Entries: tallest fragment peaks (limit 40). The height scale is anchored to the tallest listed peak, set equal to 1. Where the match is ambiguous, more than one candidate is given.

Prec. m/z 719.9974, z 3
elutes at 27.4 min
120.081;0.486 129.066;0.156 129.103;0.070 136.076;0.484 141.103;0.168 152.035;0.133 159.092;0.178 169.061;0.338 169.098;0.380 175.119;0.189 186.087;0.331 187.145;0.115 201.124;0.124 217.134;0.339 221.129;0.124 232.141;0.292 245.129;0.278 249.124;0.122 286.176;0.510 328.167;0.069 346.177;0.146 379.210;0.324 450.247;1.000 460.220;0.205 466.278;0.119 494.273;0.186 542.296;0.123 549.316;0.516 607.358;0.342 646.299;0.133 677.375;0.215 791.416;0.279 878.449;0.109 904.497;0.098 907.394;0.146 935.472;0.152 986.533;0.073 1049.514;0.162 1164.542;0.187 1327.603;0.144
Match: GQPFTNWYDNGSNQVAFGR [confident]
Mods: none
Chemical formula: C96H132N28O30
Monoisotopic mass: 2156.9664 Da
Matched intensity: 71%
Cleavages seen: 13 of 18
Cleavage: one end was not made by the enzyme
Order not fixed by the main ion series: G1-Q2, P3-W7
Interpreted peaks: 175.119 [y1]; 232.141 [y2]; 379.210 [y3]; 450.247 [y4]; 549.316 [y5]; 677.375 [y6]; 791.416 [y7]; 878.449 [y8]; 935.472 [y9]; 1049.514 [y10]; 1164.542 [y11]; 1327.603 [y12]; 186.087 [b2]; 169.061 [b2-NH3]; 217.134 [internal PF-CO]; 221.129 [internal FT-CO]; 245.129 [internal PF]; 249.124 [internal FT]; 328.167 [internal PFT-H2O]; 346.177 [internal PFT]; 460.220 [internal PFTN]; 646.299 [internal PFTNW]; 120.081 [F immonium]; 136.076 [Y immonium]; 159.092 [W immonium]

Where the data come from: Sample source (organism): Homo sapiens. Sample details: material: sputum. enzyme=trypsin. Data acquired on Q Exactive HF.